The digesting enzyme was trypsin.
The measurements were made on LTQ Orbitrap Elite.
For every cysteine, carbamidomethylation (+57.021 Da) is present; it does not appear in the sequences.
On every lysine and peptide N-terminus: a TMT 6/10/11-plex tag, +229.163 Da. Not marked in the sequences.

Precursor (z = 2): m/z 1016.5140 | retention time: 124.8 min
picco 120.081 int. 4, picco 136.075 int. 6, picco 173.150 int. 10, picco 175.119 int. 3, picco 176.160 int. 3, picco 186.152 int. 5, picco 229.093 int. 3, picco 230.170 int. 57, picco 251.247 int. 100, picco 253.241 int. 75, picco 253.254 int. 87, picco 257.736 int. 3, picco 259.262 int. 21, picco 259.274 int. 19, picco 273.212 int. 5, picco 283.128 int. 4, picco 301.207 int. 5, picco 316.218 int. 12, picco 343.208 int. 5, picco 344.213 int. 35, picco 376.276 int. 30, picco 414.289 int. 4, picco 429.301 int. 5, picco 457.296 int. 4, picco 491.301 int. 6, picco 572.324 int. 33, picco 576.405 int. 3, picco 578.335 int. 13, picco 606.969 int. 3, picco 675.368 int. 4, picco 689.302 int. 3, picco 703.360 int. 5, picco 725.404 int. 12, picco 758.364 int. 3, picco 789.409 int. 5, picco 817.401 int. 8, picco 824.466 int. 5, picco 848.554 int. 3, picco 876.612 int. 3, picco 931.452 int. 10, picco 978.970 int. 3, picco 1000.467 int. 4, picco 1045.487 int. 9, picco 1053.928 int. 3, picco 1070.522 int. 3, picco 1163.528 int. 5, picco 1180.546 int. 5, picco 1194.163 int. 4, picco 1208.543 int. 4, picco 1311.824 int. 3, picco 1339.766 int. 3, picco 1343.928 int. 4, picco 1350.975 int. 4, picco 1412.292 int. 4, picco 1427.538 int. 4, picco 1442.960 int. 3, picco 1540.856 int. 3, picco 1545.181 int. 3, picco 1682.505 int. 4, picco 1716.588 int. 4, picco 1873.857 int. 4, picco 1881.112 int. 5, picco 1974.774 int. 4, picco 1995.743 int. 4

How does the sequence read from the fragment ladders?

The neutral mass of the precursor (m/z 1016.5140, 2+) is 2031.013 Da.

The y series goes from the C-terminus, and its starting value is water plus a proton (19.018):
y1 376.276: +357.258 = K(+229.16)
y2 491.301: +115.025 = D
y3 578.335: +87.034 = S
y4 725.404: +147.069 = F
y5 824.466: +99.062 = V
Beyond the last y ion, up to the whole peptide (MH+): 1207.55 = a gap of unknown composition

b series (read from the N-terminus; start 1.007, a proton):
b1 344.213: +343.206 = N with the terminal +229.16
b2 457.296: +113.083 = L/I
b3 572.324: +115.028 = D
b4 703.360: +131.036 = M
b5 817.401: +114.041 = N
b6 931.452: +114.051 = N
b7 1045.487: +114.035 = N
b8 1208.543: +163.056 = Y

The matched peptide is NIDMNNNYVFSDK, calculated mass 2031.014 Da. The mass differences alone cannot distinguish L from I.

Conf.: high, 99%
Fragment annotation:
- y1, 376.276
- y2, 491.301
- y3, 578.335
- y4, 725.404
- y5, 824.466
- b1, 344.213
- b2, 457.296
- b3, 572.324
- b4, 703.360
- b5, 817.401
- b6, 931.452
- b7, 1045.487
- b8, 1208.543
- a1, 316.218
- a2, 429.301
- a4, 675.368
- a5, 789.409
- Imm-F, 120.081
- Imm-Y, 136.075
- whole tag, 230.170